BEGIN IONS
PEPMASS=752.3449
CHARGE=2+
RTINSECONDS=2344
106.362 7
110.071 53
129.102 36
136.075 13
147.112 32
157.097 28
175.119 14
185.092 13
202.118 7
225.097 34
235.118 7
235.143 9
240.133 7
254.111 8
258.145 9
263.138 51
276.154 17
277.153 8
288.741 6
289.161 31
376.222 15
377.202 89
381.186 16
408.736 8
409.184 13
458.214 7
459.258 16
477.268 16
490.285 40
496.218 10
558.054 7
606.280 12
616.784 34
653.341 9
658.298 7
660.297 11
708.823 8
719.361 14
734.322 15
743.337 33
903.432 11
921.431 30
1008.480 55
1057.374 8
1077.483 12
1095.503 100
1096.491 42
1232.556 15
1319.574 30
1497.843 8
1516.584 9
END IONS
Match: SPSHSSW(+15.99)LSTEGGR [probable]
PTMs: oxidation on W7
Mass error: +0.2 ppm
Share of listed intensity explained: 54%
Source protein: Rab11 family-interacting protein 5 (Rab11fip5, Q8R361)
Location: 278-291
Measured neutral mass: 1502.675 Da
Interpreted peaks:
110.071: immonium H
157.097: a2
175.119: y1
185.092: b2
225.097: int SH
254.111: b3-18
289.161: y3
381.186: a4
409.184: b4
496.218: b5
606.280: y6
616.784: y11^2
660.297: y12^2
708.823: y13^2
719.361: y7
743.337: prec-18^2
903.432: y8-18
921.431: y8
1008.480: y9
1077.483: y10-18
1095.503: y10
1232.556: y11
1319.574: y12

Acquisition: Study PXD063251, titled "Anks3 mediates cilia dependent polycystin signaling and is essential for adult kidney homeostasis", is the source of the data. Organism: Mus musculus. Conditions of this sample: strain: Pkd1 flox/flox; Pax8rtTA; TetOCre; material: primary kidney cell culture; extract: anti-Anks3 immunoprecipitate, 75 kDa gel band. Digestion of the proteins employed trypsin. The mass spectrometer was Q Exactive Plus.